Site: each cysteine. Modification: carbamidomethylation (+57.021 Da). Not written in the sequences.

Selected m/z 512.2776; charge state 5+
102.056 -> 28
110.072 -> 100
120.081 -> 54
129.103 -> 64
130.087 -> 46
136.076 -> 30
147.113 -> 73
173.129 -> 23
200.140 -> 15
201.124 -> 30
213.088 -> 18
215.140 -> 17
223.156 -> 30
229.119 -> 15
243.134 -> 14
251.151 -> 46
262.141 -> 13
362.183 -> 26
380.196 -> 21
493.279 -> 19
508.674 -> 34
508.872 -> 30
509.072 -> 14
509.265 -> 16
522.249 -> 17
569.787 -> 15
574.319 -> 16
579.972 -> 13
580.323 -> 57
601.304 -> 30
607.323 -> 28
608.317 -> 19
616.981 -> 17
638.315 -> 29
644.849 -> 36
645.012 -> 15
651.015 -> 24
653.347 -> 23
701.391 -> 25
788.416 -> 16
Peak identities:
147.11 → y1 +K
262.14 → y2 +D
580.32 → y10 2+
644.85 → y11 2+ +E
701.39 → y12 2+ +I
651.02 → y17 3+
251.15 → b2 +HL
380.20 → b3 +E
493.28 → b4 +I
607.32 → b5 +N
522.25 → b9 2+
129.10 → y1-H2O
130.09 → y1-NH3
362.18 → b3-H2O
569.79 → b10-H2O 2+
223.16 → a2
508.67 → prec-H2O 5+
508.87 → prec-NH3 5+
173.13 → int. SI-CO
200.14 → int. KA
201.12 → int. SI
213.09 → int. PD
215.14 → int. TL
243.13 → int. LE
102.06 → immonium E
110.07 → immonium H
509.07 → prec-NH3 5+ M+1
Sequence: HLEINPDHSIIETLRQKAEADK
Conf.: probable
Theoretical neutral mass: 2556.3296 Da
Precursor mass error: +8.6 ppm
Share of listed intensity explained: 75%
Source protein: Heat shock protein HSP 90-alpha (HSP90AA1, P07900)
Residues: 633-654
Taxon: Homo sapiens
Observed mass: 2556.352 Da

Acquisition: Organism(s): Homo sapiens. The sample: method: Q Exactive, LC-MS/MS. Protease for the digest: trypsin. Fragmented by HCD.